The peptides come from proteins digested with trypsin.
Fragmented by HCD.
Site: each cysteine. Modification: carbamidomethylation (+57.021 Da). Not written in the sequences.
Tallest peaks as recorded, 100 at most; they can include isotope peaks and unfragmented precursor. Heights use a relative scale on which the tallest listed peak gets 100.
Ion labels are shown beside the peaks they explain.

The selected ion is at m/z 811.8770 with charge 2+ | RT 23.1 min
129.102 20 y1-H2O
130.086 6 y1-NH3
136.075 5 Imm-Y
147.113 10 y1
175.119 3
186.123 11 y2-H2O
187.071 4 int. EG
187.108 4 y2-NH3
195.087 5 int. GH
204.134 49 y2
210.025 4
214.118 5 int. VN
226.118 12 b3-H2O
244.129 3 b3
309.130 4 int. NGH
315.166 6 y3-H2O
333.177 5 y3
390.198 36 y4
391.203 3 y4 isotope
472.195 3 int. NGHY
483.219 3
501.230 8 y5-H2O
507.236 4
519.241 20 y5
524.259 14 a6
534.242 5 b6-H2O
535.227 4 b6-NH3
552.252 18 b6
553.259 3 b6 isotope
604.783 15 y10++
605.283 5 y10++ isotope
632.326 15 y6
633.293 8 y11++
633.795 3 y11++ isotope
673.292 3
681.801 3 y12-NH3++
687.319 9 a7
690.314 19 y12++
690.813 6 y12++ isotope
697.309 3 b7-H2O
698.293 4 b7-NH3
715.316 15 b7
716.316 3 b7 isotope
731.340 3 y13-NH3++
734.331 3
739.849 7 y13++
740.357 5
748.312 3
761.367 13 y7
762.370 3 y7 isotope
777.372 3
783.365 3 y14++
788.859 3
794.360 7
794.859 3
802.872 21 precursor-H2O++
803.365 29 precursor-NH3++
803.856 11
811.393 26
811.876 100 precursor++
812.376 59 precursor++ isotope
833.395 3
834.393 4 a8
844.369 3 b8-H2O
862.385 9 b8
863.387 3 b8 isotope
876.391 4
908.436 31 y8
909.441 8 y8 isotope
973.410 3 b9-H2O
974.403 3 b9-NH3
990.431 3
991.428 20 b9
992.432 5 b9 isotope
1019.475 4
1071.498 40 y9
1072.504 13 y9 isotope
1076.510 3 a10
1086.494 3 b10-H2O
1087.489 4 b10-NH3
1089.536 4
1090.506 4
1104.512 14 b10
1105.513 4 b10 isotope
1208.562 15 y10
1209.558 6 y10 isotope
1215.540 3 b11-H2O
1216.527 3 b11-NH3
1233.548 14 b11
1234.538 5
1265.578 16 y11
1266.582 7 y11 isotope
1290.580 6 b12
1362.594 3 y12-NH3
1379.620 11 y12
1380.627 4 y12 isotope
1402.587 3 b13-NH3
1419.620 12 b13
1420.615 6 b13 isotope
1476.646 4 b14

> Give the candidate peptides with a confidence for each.
GSVNGHYFEIEGEGK
Reliability: almost certain

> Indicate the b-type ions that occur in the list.
b3, b6, b7, b8, b9, b10, b11, b12, b13 and b14.